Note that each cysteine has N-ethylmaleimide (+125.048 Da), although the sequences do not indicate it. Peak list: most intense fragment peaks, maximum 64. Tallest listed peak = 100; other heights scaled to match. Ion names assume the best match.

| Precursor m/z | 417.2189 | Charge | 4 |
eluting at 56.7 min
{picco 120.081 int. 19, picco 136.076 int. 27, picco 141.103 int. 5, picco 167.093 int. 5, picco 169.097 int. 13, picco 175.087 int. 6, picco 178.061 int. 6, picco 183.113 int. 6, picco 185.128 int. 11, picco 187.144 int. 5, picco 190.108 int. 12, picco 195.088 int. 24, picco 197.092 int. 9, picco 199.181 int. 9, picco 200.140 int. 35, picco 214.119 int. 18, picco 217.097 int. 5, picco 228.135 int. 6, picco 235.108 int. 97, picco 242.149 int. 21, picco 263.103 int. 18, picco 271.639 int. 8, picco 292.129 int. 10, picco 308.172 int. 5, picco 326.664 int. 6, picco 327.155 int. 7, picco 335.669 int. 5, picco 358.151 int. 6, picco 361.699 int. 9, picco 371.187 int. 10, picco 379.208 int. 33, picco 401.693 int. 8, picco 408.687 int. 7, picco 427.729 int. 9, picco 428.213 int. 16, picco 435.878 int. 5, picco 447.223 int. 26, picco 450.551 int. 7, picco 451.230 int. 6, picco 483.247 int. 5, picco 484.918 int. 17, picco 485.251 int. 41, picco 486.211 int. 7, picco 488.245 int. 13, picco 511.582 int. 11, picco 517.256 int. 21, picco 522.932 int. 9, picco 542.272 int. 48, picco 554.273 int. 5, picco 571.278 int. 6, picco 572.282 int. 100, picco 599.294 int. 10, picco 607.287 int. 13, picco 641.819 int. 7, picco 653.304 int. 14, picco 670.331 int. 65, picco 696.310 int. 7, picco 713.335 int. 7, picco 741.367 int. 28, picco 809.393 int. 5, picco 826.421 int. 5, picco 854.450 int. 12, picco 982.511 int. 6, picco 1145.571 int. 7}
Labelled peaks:
* 185.128 = y1 +R[Label:13C(6)15N(4)]
* 242.149 = y2 +G
* 379.208 = y3 +H
* 190.108 = y3^2+
* 542.272 = y4 +Y
* 271.639 = y4^2+
* 670.331 = y5 +Q
* 335.669 = y5^2+
* 741.367 = y6 +A
* 371.187 = y6^2+
* 854.450 = y7 +L
* 427.729 = y7^2+
* 982.511 = y8 +Q
* 1145.571 = y9 +Y
* 641.819 = y10^2+ +H
* 428.213 = y10^3+
* 447.223 = y11^3+ +G
* 484.918 = y12^3+ +I
* 522.932 = y13^3+ +N
* 214.119 = b2 +VN
* 653.304 = y5-NH3
* 327.155 = y5-NH3^2+
* 483.247 = y8-NH3^2+
* 197.092 = b2-NH3
* 167.093 = int GH-CO
* 195.088 = int GH
* 200.140 = int NI-CO
* 228.135 = int NI
* 292.129 = int YQ
* 308.172 = int IGH
* 358.151 = int GHY
* 486.211 = int GHYQ
* 136.076 = imm Y
Rank 1: VNIGHYQLAQYHGR[Label:13C(6)15N(4)] (prob. 99%)
Modifications: a heavy SILAC label on R14 | Monoisotopic mass: 1664.8411 Da | Bonds covered: 13 of 13 | Residues the ladder does not order: none

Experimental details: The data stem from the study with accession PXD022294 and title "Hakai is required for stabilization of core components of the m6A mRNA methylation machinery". Source organism: Drosophila melanogaster. Recorded for this sample: strain: S2R+; material: cells; silac mix: Hakai knockdown (heavy) vs lacZ control knockdown (light), forward. The protease used was trypsin. These are HCD spectra acquired on Q Exactive Plus.